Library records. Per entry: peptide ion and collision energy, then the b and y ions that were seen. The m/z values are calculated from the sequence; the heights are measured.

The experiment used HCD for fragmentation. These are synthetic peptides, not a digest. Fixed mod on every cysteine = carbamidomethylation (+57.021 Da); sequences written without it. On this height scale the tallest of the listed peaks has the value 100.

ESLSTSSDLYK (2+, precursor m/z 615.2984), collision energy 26
147.1128	9	y1
217.0819	20	b2
310.1761	14	y2
313.1632	3	y5++
330.1660	6	b3
407.2031	2	y7++
417.1980	5	b4
423.2602	6	y3
450.7191	3	y8++
507.2611	9	y9++
538.2871	5	y4
550.7772	1	y10++
625.3192	20	y5
712.3512	76	y6
813.3989	75	y7
900.4309	100	y8
1013.5150	24	y9
1100.5470	5	y10

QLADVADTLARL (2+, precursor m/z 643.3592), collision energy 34
242.1499	25	b2
313.1870	15	b3
428.2140	7	b4
527.2824	9	b5
573.3719	50	y5
688.3988	44	y6
759.4359	100	y7
858.5043	45	y8
973.5313	38	y9
1044.5684	86	y10
1157.6525	8	y11

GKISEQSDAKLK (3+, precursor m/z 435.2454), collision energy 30
147.1128	23	y1
186.1237	100	b2
230.1681	32	y4++
258.1448	5	b5++
260.1969	30	y2
287.6816	9	y5++
299.2078	33	b3
331.1976	14	y6++
388.2918	17	y3
395.2269	11	y7++
459.3289	47	y4
459.7482	8	y8++
503.2642	53	y9++
515.2824	48	b5
559.8062	42	y10++
574.3559	45	y5
579.3117	6	b11++
643.3409	13	b6
661.3879	84	y6
789.4465	22	y7
845.4000	7	b8
918.4891	12	y8
1005.5211	18	y9

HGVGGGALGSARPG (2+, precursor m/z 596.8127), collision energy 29
173.0921	13	y2
195.0876	100	b2
294.1561	60	b3
351.1775	13	b4
510.7703	33	b12++
536.2576	7	b7
544.2838	20	y6
649.3416	13	b8
657.3679	13	y7
785.4265	7	y9
842.4479	13	y10
899.4694	93	y11
998.5378	60	y12
1055.5592	87	y13

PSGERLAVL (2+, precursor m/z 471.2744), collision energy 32
132.1019	11	y1
185.0921	8	b2
231.1703	4	y2
264.1323	2	b5++
320.6743	4	b6++
356.1928	32	b7++
405.7271	8	b8++
527.2573	4	b5
571.3926	4	y5
640.3413	3	b6
700.4352	2	y6
711.3784	33	b7
757.4567	37	y7
810.4468	14	b8
844.4887	100	y8

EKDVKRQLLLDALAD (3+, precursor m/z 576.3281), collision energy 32
134.0448	49	y1
205.0819	52	y2
258.1448	2	b2
373.1718	4	b3
499.2931	2	b8++
555.8351	6	b9++
612.3771	7	b10++
669.8906	20	b11++
705.4092	100	b12++
761.9512	43	b13++
797.4698	7	b14++
997.5789	1	b8
1110.6630	2	b9
1223.7471	1	b10
1409.8110	1	b12

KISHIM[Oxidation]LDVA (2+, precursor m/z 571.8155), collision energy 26
189.1234	11	y2
242.1863	1	b2
329.2183	2	b3
363.7020	6	b6++
417.2344	1	y4
420.2440	6	b7++
466.2773	5	b4
477.7575	100	b8++
527.2917	61	b9++
564.2698	3	y5
579.3613	8	b5
726.3967	5	b6
814.4128	1	y7
839.4808	6	b7
901.4448	3	y8
954.5077	32	b8
1014.5289	2	y9
1053.5762	3	b9

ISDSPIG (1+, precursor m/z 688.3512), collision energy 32
189.1234	6	y2
201.1234	7	b2
286.1761	100	y3
316.1503	7	b3
373.2082	13	y4
403.1823	14	b4
500.2351	18	b5
613.3192	4	b6

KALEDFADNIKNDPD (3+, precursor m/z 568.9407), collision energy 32
134.0448	6	y1
200.1394	12	b2
231.0975	100	y2
279.1501	2	b5++
313.2234	10	b3
346.1245	9	y3
351.1768	3	y6++
352.6843	2	b6++
388.2029	2	b7++
442.2660	11	b4
445.7163	2	b8++
460.1674	1	y4
557.2930	58	b5
559.2798	3	b10++
588.2624	54	y5
623.3273	1	b11++
680.3488	5	b12++
701.3464	14	y6
704.3614	47	b6
737.8622	43	b13++
775.3985	14	b7
815.3893	6	y7
890.4254	19	b8
930.4163	6	y8
1004.4683	14	b9
1117.5524	6	b10

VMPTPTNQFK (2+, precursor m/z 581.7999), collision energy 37
147.1128	5	y1
231.1162	7	b2
294.1812	3	y2
367.6952	25	y6++
418.2191	3	y7++
422.2398	4	y3
466.7455	3	y8++
536.2827	12	y4
637.3304	13	y5
734.3832	100	y6
835.4308	14	y7
932.4836	23	y8

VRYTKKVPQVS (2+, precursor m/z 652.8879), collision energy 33
205.1183	3	y2
256.1768	4	b2
333.1768	4	y3
430.2296	73	y4
438.2767	10	b7++
486.8031	8	b8++
529.2980	7	y5
550.8324	66	b9++
600.3666	100	b10++
648.3828	9	b5
657.3930	2	y6
776.4777	31	b6
875.5461	96	b7
972.5989	2	b8
1049.5990	3	y9
1100.6575	3	b9

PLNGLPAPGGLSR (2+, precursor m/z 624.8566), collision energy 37
175.1190	4	y1
211.1441	11	b2
293.6690	2	y6++
325.1870	10	b3
382.2085	19	b4
495.2926	2	b5
586.3307	11	y6
657.3679	3	y7
754.4206	100	y8
867.5047	3	y9
924.5261	9	y10
1038.5691	16	y11
1151.6531	3	y12

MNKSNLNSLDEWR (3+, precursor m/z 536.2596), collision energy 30
175.1190	12	y1
246.0907	8	b2
361.1983	34	y2
401.6974	2	b7++
490.2408	31	y3
575.2606	8	b5
605.2678	100	y4
681.3441	10	y11++
688.3447	13	b6
718.3519	35	y5
738.3655	15	y12++
805.3839	39	y6
889.4196	4	b8
919.4268	22	y7
1233.5858	7	y10

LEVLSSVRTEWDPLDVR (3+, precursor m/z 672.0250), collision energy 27
175.1190	3	y1
243.1339	86	b2
274.1874	34	y2
300.1792	4	y5++
342.2024	32	b3
357.6927	1	y6++
455.2864	4	b4
599.3511	36	y5
643.8280	3	y10++
693.3622	5	y11++
714.3781	4	y6
736.8782	18	y12++
780.3943	75	y13++
836.9363	71	y14++
886.4705	100	y15++
900.4574	4	y7
950.9918	18	y16++
1114.6102	2	b10
1415.7166	2	b12